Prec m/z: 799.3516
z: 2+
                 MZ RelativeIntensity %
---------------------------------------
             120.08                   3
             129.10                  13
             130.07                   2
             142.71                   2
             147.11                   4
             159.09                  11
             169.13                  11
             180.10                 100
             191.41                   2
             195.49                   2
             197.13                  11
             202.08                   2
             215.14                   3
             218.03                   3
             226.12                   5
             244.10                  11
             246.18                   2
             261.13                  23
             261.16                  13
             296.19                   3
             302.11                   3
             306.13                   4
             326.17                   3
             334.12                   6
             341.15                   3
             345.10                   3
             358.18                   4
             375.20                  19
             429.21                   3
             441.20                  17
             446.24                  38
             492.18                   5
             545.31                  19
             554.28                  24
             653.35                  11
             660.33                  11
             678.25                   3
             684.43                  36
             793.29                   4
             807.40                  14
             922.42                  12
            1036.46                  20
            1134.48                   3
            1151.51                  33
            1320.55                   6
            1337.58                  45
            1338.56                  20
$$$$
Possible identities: {"IM[Oxidation]WDNDFDVANNK": "firm, 99%"}
Modifications: oxidation on M2; Elemental formula: C69H100N18O24S; Intensity explained: 54%; Cleavages seen: 11 of 12; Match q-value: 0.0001; Protein match: Elongator complex protein 1 (LOC113503364, A0A7E5WLQ1); Organism: Trichoplusia ni; Order taken from the database: I1-M2
What each peak is:
* 1337.58 = y11
* 446.24 = y4
* 1151.51 = y10
* 261.13 = b2
* 1036.46 = y9
* 375.20 = y3
* 545.31 = y5
* 807.40 = y7
* 129.10 = y1-18
* 261.16 = y2
* 922.42 = y8
* 197.13 = b2-64
* 660.33 = y6
* 159.09 = immonium W
* 334.12 = internal-M[Oxidation]W
* 1320.55 = y11-17
* 492.18 = internal-DNDF
* 306.13 = internal-M[Oxidation]W-28
* 147.11 = y1
* 358.18 = y3-17
* 1134.48 = b9-18
* 120.08 = immonium F
* 429.21 = y4-17
* 302.11 = internal-WD

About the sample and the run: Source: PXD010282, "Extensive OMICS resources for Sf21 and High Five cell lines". Organisms in this study: Spodoptera frugiperda and Trichoplusia ni. Experimental condition: strain: High Five; material: cells; extract: tryptic peptides, high pH reversed-phase prefractionated; method: MaxQuant Andromeda peak list, HCD FTMS. Cleavage enzyme: trypsin. Fragments with a clear isotope pattern were recalculated as singly charged ions.